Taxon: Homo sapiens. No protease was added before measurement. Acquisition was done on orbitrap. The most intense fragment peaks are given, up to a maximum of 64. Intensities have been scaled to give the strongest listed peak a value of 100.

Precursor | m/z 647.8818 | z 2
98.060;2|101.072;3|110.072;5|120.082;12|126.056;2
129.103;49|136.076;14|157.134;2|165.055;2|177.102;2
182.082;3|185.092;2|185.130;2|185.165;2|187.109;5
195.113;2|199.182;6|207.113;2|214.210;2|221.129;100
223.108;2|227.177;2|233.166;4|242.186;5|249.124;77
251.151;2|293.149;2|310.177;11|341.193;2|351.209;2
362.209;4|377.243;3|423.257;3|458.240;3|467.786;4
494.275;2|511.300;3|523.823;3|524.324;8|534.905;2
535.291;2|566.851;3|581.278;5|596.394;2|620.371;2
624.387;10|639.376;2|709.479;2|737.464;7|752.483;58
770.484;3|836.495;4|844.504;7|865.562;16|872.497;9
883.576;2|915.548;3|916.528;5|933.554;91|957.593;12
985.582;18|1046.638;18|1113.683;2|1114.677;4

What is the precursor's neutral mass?
A neutral mass of 1293.749 Da follows from (m/z − 1.00728) × 2.

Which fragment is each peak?
ion	m/z
y1+	182.082
y2+	310.177
y3+	423.257
y7+	836.495
y8+	933.554
y9+	1046.638
y9++	523.823
b2+	249.124
b3+	362.209
b8+	872.497
b9+	985.582
b10+	1113.683
y2-NH3+	293.149
y8-H2O+	915.548
y8-NH3+	916.528
a2+	221.129
a8+	844.504
a9+	957.593
PS internal	185.092
IL-CO internal	199.182
IL internal	227.177
LK internal	242.186
PSR internal	341.193
PSRGI internal	511.300
PSRGIL internal	624.387
Imm-F	120.082
Imm-Y	136.076

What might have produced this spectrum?
TFLPSRGILKY (0.99)

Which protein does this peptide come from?
Unconventional myosin-X (MYO10, Q9HD67), residues 1638 to 1648.

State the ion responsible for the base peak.
mz=221.129; ion=a2+; description=the first 2 residues (TF), charge 1+, minus CO